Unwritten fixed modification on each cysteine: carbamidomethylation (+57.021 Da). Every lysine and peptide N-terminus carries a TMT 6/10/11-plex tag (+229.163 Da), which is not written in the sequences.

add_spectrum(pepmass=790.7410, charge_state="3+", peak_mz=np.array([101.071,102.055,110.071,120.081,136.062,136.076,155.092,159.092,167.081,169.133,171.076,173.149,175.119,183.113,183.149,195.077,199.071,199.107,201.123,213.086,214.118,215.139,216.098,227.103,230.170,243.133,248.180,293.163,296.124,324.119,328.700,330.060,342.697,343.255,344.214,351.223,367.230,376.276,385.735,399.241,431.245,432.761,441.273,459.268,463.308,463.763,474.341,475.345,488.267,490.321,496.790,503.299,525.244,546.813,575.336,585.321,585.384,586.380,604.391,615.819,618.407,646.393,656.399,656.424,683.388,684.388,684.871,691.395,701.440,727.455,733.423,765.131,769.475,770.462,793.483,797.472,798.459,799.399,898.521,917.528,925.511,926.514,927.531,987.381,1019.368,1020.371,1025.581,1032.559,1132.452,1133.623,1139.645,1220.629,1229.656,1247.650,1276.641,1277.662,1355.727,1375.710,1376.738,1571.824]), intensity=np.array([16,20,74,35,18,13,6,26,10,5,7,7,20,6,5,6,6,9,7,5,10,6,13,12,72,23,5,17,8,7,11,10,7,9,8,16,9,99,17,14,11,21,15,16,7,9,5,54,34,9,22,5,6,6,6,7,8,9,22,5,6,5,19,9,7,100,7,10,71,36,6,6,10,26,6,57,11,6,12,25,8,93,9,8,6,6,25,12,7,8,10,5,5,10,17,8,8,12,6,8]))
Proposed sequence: NSGPVLEVNTDFS(ph)PEVK
Certainty: confident
Formula: C96[13C]8H167N22[15N]2O36P | Monoisotopic mass: 2369.1922 Da | Precursor error: +3.8 ppm | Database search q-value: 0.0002 | Protein's organism: Rattus norvegicus
Labelled peaks: immonium E = 102.055, immonium F = 120.081, PE-CO internal = 199.107, VN internal = 214.118, LE-CO internal = 215.139, NT internal = 216.098, PE internal = 227.103, whole tag = 230.170, LE internal = 243.133, b(1) = 344.214, y(4)++ = 351.223, y(1) = 376.276, y(5)-H3PO4++ = 385.735, b(2) = 431.245, VLEV internal = 441.273, y(6)-H3PO4++ = 459.268, y(2) = 475.345, b(3) = 488.267, b(4) = 585.321, y(3)-H2O = 586.380, y(3) = 604.391, b(5) = 684.388, y(4) = 701.440, a(6) = 769.475, y(5)-H3PO4 = 770.462, b(6) = 797.472, a(7) = 898.521, y(6)-H3PO4 = 917.528, b(7) = 926.514, b(8) = 1025.581, y(7)-H3PO4 = 1032.559, y(9)-H3PO4 = 1247.650

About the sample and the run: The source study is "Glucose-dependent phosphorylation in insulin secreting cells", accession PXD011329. This one is from Rattus norvegicus. The sample: strain: INS-1E; material: cell lysate; medium: Krebs-Ringer bicarbonate HEPES buffer; extract: TiO2 phosphopeptide-enriched; multiplexed conditions: high glucose 16.7 mM and low glucose 2.5 mM at 5, 30 and 60 min. The digest was prepared with trypsin. What were the spectra measured on? LTQ Orbitrap Elite.